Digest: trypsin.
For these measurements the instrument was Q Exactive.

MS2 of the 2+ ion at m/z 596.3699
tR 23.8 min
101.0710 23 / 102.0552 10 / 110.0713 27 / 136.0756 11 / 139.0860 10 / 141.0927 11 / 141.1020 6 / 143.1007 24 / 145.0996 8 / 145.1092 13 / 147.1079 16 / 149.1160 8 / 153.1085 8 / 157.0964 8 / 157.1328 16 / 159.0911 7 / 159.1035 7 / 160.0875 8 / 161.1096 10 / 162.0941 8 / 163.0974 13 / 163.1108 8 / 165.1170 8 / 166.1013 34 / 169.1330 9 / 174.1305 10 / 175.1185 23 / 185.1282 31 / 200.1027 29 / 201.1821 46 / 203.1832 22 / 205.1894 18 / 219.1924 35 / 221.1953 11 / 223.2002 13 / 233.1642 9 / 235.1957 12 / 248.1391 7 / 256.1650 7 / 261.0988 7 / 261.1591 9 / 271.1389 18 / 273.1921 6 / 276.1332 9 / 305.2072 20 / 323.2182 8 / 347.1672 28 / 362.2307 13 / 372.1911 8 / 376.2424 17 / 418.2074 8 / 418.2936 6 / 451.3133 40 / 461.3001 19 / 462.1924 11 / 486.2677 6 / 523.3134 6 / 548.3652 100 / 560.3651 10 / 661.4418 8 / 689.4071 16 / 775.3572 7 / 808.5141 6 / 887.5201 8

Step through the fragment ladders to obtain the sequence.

Given a precursor m/z of 596.3699 and a charge of 2+, the neutral mass equals 1190.725 Da.

y series read C-terminus first; origin at water plus a proton (19.018):
y1 451.3133: +432.2955 = K(+304.21)
y2 548.3652: +97.0519 = P
y3 661.4418: +113.0766 = L/I
y4 808.5141: +147.0723 = F
Gap from the last y ion to MH+: 383.22 = a stretch of undetermined residues

b fragments, read from the N-terminus, starting with one proton (1.007):
b2 185.1282: +184.1209 = possibly A + L/I
b3 256.1650: +71.0368 = A

Across the two ladders, b 256.1650 to the complement of y 808.5141: 128.06 = Q

From these steps alone: (184.1209 Da)AQFLPK[+304.2054]. Any L could be I.

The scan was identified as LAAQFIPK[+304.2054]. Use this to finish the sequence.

184.1209: LA, 184.121 by calculation
Peptide mass: 1190.733 Da (calculated).

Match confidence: 99%
Marked peaks: 101.0710 is Imm-Q, 157.1328 is a2, 185.1282 is b2, 256.1650 is b3, 271.1389 is internal AAQ, 305.2072 is intact tag, 347.1672 is internal AQF, 418.2074 is internal AAQF, 451.3133 is y1, 486.2677 is internal QFIP, 548.3652 is y2, 661.4418 is y3, 808.5141 is y4